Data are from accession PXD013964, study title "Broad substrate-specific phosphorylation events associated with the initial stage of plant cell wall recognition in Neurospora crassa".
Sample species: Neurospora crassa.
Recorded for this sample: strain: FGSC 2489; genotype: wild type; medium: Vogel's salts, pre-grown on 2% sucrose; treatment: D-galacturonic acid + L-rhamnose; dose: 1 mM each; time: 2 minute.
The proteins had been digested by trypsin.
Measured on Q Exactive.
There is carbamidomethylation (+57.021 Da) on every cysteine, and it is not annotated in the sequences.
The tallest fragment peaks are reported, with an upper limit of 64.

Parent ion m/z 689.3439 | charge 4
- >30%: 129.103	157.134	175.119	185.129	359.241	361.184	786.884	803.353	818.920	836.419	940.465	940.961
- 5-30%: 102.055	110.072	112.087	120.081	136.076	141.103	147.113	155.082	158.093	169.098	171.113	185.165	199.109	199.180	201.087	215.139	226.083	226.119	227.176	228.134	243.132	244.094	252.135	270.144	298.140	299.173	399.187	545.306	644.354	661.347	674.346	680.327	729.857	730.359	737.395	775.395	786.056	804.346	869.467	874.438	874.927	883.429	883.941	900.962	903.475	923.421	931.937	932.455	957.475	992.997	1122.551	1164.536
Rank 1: TPAEIEEANKVNVATLRDPETDADR
Estimated confidence: 99%
Molecular formula: C114H188N34O45
Theoretical neutral mass: 2753.3468 Da
Precursor error: -0.1 ppm
Cleavages seen: 12 of 24
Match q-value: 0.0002
Source protein: Cytochrome b-c1 complex subunit Rieske, mitochondrial (fes-1, P07056)
Protein's organism: Neurospora crassa
Precursor neutral mass: 2753.346 Da
Order not shown by the fragments: T1-P2, I5-E7, N9-K10, A14-D18, P19-D22, A23-D24
Peaks accounted for: {"175.119": "y1", "803.353": "y7", "786.884": "y14++", "361.184": "y3", "836.419": "y15++", "171.113": "a2", "680.327": "y12++", "775.395": "b15-H2O++", "298.140": "PAE internal", "199.109": "b2", "270.144": "b3", "158.093": "y1-NH3", "957.475": "y17++", "102.055": "imm(E)", "992.997": "y18++", "399.187": "b4", "730.359": "y13++ isotope", "729.857": "y13++", "252.135": "b3-H2O", "112.087": "imm(R-NH3)", "786.056": "y21+++"}